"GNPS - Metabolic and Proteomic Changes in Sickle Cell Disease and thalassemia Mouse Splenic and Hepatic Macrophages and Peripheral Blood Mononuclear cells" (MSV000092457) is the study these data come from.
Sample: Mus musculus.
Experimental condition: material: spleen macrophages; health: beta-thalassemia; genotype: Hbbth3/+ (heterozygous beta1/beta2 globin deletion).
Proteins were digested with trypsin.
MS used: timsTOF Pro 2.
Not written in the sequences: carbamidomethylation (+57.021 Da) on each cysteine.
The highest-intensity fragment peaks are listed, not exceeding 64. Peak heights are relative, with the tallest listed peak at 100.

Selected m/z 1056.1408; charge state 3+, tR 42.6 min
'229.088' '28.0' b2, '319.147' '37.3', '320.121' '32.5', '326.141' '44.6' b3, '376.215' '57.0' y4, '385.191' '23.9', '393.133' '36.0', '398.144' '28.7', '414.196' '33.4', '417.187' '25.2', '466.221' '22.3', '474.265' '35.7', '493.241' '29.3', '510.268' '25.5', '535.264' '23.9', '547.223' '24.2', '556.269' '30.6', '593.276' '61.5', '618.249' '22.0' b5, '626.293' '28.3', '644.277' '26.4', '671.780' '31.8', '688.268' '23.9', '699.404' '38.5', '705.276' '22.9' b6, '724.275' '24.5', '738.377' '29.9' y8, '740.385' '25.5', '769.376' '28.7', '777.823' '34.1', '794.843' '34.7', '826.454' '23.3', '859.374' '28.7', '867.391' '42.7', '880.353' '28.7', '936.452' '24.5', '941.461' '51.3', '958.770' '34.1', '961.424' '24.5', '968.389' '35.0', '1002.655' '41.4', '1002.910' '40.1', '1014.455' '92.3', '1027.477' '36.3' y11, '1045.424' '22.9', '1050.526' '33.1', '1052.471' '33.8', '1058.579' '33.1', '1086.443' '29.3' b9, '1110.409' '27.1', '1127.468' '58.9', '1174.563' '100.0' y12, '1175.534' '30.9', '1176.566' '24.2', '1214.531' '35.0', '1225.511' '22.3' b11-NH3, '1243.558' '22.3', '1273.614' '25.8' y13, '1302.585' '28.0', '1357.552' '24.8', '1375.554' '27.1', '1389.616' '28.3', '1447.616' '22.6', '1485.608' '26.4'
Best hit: NNPEYSSFFGVMGASSAM[Oxidation]VFSAMGAAYGTAK (prob. 55%) or NNPEYSSFFGVM[Oxidation]GASSAMVFSAMGAAYGTAK (prob. 35%)
The doubt is over which residue is modified.
Precursor neutral mass: 3165.401 Da